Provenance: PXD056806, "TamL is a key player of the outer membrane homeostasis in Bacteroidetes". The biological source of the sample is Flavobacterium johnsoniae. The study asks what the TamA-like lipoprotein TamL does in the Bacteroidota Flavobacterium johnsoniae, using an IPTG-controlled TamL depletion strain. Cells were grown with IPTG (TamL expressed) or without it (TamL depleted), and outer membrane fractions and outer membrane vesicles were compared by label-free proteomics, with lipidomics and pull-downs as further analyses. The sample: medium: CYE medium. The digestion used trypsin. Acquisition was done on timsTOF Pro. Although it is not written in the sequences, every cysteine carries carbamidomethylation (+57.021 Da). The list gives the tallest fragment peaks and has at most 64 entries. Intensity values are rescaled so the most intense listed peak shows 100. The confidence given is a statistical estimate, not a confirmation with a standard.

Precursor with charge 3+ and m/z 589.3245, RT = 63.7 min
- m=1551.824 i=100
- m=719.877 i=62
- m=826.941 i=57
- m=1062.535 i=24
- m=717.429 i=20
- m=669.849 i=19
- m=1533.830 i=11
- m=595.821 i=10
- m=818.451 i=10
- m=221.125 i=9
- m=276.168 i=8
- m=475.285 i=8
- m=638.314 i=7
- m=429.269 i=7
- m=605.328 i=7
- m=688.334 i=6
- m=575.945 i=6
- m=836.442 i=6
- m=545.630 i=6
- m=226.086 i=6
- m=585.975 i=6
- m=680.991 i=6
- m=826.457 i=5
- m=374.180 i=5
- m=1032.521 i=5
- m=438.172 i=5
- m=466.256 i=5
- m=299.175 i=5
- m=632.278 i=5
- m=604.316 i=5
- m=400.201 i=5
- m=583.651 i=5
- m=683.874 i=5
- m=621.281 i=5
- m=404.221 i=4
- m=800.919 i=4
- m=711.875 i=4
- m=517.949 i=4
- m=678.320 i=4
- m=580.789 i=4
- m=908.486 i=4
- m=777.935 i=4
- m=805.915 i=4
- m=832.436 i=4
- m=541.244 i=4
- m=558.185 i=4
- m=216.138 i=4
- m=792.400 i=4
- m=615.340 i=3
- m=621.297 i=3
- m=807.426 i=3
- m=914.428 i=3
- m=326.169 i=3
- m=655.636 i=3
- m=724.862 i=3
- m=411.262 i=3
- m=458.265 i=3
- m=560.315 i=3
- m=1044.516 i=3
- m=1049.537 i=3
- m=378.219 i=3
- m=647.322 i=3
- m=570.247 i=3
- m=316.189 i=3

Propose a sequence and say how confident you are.
ITITFKDETLENTIK
Posterior probability: 99%
Not ruled out: nothing close

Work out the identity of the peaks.
276.17: int. FK | 316.19: int. TIT | 411.26: b4-H2O | 429.27: b4 | 458.27: y4-NH3 | 475.29: y4 | 517.95: y13^3+ | 583.65: parent-NH3^3+ | 595.82: y10^2+ | 719.88: y12^2+ | 818.45: y7 | 826.94: y14^2+ | 1032.52: b9-NH3 | 1044.52: y9-H2O | 1049.54: b9 | 1062.54: y9 | 1533.83: y13-H2O | 1551.82: y13